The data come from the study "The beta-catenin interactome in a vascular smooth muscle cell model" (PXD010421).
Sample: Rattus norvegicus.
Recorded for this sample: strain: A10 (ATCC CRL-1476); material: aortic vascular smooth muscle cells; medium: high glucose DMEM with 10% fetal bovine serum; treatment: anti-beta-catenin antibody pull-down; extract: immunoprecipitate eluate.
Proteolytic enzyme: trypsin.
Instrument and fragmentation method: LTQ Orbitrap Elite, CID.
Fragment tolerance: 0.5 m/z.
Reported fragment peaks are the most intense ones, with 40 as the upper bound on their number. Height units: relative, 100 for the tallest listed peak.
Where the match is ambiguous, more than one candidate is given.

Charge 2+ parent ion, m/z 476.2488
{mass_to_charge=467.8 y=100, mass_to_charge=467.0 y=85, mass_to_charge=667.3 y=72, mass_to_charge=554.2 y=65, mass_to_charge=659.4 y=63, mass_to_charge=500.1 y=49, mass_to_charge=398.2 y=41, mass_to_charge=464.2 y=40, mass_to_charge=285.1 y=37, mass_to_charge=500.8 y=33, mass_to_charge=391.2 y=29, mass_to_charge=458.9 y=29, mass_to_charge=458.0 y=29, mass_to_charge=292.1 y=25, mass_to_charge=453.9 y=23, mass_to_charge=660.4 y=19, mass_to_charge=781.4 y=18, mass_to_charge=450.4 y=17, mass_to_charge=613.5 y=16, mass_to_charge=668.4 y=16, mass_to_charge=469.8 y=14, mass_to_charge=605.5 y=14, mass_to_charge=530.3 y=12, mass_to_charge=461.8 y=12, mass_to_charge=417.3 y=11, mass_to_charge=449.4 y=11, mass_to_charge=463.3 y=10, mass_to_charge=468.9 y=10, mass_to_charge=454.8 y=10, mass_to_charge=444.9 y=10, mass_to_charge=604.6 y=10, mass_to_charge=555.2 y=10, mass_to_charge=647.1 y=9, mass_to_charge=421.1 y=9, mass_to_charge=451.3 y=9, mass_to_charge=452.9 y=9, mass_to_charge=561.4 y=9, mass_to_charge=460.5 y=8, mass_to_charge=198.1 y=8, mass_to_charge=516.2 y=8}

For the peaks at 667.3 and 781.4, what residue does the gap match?
Gap 114.1: asparagine (N), residue mass 114.0.

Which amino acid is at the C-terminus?
Arginine [R].

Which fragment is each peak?
b2 = 285.1, y3 = 391.2, b3 = 398.2, precursor-H2O²⁺ = 467.0, y4 = 554.2, y4 iso1 = 555.2, b4 = 561.4, y5 = 667.3, y5 iso1 = 668.4, y6 = 781.4

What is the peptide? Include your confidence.
(+57.02)-INLYTDR
Confidence: fairly high, 85%

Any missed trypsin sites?
Zero.

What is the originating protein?
RNA-binding protein FUS (Fus, F7FDP3), residues 315 to 321 (not unique: other genes encoding it, 1).

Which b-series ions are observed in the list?
b2, b3 and b4.